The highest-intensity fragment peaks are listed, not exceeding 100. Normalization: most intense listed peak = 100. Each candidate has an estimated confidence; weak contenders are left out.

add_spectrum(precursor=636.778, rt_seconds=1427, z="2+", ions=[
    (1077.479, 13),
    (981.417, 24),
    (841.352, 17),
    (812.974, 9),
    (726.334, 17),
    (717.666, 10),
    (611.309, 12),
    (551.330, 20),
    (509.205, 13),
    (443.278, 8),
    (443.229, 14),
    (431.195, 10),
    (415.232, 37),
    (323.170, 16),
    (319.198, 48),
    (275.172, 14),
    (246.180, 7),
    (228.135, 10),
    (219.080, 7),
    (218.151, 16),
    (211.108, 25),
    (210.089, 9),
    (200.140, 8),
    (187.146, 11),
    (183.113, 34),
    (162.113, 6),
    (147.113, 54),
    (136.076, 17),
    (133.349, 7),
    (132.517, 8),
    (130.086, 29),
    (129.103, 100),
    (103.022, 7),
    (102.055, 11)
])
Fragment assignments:
* 102.055 = imm(E)
* 129.103 = y1-H2O
* 130.086 = y1-NH3
* 136.076 = imm(Y)
* 147.113 = y1
* 200.140 = a2
* 211.108 = b2-NH3
* 218.151 = y2
* 228.135 = b2
* 319.198 = y3
* 611.309 = y5
* 726.334 = y6
* 841.352 = y7
* 981.417 = y9-CH4SO
Top hit: LNGM[+15.9949]DDYETAK - firm
Modifications: oxidation on M4
Formula: C52H81N13O22S
Calculated mass: 1271.5340 Da
Intensity explained: 60%
Observed mass: 1271.541 Da
Residues whose order the peaks leave open: L1-N2, G3-M4, Y7-E8

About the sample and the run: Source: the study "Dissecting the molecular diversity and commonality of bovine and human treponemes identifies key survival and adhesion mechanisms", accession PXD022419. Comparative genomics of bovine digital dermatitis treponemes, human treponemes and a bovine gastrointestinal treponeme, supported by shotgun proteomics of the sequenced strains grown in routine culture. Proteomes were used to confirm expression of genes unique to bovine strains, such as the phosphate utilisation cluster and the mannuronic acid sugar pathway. Enzyme: trypsin. Instrument for these spectra: Q Exactive.